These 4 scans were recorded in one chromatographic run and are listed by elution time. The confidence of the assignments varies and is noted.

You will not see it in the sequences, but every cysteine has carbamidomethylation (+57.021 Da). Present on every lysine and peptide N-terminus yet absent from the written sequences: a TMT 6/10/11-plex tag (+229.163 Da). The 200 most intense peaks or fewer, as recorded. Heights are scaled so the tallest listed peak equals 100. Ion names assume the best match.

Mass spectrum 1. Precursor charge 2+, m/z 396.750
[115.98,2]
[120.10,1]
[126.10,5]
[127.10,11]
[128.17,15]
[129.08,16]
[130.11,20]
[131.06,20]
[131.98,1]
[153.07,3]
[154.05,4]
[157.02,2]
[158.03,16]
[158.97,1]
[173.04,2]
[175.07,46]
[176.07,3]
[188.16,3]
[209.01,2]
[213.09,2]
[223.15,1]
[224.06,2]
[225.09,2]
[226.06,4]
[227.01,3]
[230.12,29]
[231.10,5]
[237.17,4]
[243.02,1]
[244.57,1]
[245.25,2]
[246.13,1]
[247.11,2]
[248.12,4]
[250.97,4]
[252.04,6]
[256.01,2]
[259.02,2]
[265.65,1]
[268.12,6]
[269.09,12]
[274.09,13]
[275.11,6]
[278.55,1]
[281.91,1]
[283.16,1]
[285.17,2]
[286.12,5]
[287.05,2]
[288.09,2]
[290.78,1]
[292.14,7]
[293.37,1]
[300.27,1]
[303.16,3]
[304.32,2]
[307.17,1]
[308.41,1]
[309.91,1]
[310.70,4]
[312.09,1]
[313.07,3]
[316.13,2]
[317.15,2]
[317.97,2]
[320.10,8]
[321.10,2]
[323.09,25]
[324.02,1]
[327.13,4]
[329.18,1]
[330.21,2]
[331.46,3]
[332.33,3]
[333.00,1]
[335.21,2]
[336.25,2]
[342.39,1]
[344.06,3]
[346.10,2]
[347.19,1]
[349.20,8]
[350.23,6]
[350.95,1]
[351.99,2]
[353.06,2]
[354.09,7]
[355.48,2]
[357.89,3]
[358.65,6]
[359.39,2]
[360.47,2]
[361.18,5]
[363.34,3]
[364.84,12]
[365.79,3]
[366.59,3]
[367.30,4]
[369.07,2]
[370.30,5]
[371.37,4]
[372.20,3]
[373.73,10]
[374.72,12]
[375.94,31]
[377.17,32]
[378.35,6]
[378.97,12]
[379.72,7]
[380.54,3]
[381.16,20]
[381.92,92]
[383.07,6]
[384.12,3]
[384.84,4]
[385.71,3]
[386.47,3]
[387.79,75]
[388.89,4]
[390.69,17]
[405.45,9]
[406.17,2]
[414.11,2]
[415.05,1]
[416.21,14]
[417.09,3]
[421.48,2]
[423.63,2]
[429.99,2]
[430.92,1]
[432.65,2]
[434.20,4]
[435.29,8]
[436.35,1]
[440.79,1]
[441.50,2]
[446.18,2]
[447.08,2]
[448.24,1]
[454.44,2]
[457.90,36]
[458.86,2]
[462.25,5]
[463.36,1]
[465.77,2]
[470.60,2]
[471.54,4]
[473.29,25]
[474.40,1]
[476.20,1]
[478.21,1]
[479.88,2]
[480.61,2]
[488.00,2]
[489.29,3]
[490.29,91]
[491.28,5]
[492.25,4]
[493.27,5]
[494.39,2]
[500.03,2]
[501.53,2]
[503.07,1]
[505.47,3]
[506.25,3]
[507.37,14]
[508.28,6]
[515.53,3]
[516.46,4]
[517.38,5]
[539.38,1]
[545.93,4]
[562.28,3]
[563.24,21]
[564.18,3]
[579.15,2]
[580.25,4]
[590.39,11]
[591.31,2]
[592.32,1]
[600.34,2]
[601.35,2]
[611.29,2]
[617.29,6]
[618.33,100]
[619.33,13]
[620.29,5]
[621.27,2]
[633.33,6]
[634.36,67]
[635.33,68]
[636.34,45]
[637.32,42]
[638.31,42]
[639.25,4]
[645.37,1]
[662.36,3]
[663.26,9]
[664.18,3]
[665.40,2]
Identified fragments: none
Ranking: no peptide assigned
Measured neutral mass: 791.485 Da

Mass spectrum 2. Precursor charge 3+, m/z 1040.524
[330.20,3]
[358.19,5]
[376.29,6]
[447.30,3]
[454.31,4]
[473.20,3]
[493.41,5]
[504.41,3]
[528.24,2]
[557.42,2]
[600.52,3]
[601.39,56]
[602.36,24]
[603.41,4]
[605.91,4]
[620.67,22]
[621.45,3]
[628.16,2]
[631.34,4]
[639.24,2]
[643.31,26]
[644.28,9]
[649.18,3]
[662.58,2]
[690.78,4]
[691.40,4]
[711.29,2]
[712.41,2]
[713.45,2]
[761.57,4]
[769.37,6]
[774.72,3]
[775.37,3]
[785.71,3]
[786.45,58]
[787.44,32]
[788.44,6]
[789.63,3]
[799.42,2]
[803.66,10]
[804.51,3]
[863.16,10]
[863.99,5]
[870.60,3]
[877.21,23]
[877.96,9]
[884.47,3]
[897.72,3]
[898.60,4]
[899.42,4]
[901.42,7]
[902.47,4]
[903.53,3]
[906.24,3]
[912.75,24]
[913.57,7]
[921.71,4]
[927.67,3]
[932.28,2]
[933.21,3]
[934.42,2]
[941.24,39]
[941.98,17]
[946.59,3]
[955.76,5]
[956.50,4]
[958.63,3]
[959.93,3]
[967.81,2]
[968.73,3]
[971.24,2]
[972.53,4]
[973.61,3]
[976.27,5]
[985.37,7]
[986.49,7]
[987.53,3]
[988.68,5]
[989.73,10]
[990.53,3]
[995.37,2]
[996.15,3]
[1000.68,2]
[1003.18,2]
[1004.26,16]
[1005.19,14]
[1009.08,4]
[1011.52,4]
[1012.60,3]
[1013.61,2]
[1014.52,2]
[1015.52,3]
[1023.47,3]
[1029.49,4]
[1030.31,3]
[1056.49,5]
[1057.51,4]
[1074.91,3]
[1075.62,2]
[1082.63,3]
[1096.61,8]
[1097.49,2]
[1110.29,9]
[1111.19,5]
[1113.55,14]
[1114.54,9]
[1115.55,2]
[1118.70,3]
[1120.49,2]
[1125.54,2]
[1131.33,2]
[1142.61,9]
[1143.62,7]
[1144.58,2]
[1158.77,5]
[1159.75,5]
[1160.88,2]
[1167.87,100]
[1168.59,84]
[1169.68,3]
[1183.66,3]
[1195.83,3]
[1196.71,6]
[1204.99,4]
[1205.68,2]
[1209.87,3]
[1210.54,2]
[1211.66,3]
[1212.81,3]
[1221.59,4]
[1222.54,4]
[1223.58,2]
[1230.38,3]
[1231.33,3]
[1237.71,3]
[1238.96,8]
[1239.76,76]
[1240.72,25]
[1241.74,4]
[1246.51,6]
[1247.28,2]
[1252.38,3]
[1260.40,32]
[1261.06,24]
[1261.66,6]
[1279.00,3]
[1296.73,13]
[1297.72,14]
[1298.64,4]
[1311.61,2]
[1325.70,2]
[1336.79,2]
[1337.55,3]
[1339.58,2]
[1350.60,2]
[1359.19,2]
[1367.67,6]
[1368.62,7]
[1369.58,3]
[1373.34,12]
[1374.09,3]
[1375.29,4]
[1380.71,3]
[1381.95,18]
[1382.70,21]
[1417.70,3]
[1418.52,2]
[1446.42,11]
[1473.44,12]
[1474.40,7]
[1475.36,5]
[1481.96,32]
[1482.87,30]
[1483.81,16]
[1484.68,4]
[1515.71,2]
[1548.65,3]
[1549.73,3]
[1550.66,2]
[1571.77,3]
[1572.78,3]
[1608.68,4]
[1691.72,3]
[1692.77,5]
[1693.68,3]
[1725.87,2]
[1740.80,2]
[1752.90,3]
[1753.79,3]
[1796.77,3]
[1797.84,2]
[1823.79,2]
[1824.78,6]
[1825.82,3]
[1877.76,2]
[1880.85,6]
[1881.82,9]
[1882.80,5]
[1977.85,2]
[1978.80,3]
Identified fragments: none
Ranking: no peptide assigned
Measured neutral mass: 3118.550 Da

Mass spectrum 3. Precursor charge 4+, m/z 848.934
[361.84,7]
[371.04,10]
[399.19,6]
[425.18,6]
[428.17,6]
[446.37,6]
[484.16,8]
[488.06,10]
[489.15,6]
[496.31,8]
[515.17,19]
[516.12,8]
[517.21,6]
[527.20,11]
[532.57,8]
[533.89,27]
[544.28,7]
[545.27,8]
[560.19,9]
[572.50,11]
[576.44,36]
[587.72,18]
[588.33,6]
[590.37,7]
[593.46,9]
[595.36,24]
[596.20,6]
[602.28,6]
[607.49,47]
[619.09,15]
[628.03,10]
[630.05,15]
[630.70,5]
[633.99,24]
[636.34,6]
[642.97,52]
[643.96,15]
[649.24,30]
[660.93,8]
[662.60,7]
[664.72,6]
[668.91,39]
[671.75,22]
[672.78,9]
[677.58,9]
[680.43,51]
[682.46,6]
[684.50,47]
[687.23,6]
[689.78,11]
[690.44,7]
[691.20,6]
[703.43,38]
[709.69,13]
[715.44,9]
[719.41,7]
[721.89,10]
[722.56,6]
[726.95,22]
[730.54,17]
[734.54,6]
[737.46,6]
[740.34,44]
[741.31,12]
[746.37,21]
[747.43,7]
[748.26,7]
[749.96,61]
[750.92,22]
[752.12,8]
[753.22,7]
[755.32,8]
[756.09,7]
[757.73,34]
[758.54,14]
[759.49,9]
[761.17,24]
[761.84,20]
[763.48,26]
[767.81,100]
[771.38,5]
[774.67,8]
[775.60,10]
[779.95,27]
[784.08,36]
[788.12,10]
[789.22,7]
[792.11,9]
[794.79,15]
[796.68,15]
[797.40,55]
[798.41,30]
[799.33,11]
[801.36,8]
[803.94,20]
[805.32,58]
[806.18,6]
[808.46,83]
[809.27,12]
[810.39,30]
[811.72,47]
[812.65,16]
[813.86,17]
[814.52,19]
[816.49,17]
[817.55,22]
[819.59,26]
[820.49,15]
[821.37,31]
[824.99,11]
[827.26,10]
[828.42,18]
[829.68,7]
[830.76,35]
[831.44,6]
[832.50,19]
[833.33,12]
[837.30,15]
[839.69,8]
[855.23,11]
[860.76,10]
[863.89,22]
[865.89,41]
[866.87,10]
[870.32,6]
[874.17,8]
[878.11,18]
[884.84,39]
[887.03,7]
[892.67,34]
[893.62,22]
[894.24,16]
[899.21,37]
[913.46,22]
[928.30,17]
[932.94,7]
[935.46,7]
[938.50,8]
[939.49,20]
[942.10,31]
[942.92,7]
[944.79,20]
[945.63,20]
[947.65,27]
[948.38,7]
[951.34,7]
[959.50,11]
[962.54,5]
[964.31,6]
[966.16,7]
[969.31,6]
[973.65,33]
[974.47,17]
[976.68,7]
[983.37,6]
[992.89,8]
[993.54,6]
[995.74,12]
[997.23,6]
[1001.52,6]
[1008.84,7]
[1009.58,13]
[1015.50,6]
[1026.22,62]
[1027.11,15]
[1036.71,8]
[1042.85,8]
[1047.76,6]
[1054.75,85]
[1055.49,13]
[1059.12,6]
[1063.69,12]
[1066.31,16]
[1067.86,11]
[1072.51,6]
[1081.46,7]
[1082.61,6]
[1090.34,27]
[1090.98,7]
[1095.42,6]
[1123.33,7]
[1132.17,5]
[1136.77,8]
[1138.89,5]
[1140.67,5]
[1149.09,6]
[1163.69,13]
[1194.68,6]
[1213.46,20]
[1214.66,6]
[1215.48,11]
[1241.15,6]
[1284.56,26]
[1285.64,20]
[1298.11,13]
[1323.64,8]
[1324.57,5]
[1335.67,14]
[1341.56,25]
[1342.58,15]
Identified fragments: none
Ranking: no peptide assigned
Measured neutral mass: 3391.707 Da

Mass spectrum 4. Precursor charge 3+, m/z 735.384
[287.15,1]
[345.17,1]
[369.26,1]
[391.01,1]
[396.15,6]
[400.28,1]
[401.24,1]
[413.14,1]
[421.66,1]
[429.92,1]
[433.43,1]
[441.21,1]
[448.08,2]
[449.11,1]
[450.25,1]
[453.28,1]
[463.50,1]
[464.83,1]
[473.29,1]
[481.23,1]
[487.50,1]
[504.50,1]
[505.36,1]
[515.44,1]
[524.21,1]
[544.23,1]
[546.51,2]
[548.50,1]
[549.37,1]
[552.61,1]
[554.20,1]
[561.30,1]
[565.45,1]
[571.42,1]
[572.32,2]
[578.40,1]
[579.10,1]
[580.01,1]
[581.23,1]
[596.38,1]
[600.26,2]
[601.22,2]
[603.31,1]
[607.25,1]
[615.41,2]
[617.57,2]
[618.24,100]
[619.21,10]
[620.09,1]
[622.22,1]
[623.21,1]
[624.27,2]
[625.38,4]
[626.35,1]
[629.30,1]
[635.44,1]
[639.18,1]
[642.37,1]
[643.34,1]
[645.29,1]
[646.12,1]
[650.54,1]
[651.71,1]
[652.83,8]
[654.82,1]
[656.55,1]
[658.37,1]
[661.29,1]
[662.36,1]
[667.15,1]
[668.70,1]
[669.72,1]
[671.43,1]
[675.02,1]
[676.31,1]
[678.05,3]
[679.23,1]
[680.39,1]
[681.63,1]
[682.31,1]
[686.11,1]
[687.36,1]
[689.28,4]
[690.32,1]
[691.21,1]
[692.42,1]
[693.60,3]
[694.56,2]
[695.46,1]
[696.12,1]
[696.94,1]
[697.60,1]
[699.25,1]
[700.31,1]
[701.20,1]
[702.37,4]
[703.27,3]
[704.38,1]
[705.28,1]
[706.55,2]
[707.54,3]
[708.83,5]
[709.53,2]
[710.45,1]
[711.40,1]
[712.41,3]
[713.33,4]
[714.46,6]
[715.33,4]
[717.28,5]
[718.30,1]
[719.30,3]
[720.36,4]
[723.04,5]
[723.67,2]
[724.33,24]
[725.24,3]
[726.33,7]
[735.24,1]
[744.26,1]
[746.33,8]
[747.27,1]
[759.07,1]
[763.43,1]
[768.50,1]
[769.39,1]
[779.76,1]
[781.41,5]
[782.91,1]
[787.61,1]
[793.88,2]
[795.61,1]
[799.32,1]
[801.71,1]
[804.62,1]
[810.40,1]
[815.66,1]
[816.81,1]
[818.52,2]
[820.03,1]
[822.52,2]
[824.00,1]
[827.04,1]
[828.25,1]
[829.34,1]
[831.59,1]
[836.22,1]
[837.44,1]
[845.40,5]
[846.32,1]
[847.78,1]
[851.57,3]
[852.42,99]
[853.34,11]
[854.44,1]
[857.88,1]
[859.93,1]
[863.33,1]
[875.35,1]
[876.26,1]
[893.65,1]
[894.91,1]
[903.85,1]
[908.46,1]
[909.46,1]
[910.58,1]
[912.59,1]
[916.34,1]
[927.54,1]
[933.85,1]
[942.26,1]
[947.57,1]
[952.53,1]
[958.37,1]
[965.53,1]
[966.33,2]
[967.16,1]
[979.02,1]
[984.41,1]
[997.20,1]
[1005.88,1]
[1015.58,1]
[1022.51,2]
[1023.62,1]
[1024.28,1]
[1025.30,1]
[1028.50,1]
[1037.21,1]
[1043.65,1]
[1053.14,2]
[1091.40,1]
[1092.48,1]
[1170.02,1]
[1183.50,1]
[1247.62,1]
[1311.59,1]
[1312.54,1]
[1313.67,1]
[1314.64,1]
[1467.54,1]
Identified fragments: none
Ranking: none found
Measured neutral mass: 2203.130 Da

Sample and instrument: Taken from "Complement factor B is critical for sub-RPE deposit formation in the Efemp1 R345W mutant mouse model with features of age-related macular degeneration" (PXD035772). The origin of the sample is Mus musculus. Digestion protease: trypsin. How were the spectra acquired? On Orbitrap Fusion Lumos, using CID. Fragment m/z values are accurate only to about 0.5.